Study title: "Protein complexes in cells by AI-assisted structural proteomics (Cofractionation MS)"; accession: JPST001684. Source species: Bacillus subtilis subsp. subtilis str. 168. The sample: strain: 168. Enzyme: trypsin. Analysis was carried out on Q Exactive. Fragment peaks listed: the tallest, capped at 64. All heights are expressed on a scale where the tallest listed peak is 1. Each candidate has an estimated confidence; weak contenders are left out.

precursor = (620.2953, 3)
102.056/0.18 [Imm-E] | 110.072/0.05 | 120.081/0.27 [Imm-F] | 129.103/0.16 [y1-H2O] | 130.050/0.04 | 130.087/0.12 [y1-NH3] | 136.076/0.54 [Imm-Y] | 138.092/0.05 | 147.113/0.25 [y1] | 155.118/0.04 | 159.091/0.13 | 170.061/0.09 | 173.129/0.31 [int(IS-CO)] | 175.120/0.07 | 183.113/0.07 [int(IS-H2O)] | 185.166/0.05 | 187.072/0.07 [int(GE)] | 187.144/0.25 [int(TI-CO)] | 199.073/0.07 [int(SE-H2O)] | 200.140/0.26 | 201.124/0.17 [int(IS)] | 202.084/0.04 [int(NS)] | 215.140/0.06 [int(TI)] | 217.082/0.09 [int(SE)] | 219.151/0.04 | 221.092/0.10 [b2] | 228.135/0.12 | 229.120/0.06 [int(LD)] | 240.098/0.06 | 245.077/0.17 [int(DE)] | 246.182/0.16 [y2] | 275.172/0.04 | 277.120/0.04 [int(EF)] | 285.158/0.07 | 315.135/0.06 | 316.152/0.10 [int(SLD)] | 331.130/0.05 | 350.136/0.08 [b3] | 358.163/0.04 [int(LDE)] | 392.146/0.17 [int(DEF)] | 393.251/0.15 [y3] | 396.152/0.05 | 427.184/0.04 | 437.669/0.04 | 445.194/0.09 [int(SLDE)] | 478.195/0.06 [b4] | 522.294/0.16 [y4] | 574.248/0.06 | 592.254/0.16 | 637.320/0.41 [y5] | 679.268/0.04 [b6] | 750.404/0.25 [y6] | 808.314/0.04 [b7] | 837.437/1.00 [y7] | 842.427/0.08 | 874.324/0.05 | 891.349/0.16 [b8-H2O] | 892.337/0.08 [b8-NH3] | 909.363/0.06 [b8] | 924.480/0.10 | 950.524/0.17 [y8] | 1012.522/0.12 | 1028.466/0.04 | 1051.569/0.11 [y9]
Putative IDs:
1. YGEQNSETISLDEFVK (prob. 0.99)
Formula: C81H123N19O31
Monoisotopic mass: 1857.8632 Da
Error: +0.4 ppm
Source protein: Threonine--tRNA ligase 1 (thrS, P18255)
Residues: 620-635
Protein's organism: Bacillus subtilis
Neutral mass: 1857.864 Da